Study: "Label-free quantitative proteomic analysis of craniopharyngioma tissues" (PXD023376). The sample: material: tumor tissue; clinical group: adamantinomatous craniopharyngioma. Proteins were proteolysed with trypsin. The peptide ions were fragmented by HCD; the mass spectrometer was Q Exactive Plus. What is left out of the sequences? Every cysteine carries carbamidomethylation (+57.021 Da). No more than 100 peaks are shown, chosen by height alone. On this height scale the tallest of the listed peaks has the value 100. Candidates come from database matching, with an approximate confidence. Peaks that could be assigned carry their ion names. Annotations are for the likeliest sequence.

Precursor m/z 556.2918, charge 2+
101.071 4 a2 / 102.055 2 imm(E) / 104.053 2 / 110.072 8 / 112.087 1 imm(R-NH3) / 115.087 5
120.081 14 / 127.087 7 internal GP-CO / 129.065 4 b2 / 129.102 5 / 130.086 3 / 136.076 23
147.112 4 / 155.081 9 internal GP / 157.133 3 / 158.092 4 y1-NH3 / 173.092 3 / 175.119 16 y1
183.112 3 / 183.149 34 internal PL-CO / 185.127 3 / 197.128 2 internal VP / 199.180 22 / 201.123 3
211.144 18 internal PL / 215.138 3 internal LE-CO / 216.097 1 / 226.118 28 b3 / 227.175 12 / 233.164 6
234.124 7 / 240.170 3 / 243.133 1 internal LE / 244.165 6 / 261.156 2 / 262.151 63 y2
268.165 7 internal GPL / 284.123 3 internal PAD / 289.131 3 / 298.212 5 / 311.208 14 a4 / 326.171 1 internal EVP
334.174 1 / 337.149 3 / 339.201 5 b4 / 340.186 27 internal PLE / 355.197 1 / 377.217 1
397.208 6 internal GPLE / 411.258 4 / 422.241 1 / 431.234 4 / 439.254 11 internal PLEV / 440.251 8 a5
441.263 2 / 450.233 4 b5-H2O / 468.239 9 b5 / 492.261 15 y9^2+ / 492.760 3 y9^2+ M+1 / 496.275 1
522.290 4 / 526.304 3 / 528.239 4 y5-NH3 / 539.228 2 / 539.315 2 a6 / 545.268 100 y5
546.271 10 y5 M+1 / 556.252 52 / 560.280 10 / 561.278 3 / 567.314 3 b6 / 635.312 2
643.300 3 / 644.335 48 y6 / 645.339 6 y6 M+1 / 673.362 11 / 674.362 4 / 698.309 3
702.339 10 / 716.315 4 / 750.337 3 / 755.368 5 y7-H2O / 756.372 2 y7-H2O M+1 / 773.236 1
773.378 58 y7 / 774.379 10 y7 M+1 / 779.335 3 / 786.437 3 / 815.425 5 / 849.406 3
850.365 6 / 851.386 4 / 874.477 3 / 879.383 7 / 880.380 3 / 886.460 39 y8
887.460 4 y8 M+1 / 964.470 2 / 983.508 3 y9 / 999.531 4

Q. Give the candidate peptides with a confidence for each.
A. AGPLEVPADSR (very high, 99%)

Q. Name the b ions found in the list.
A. b2, b3, b4, b5 and b6.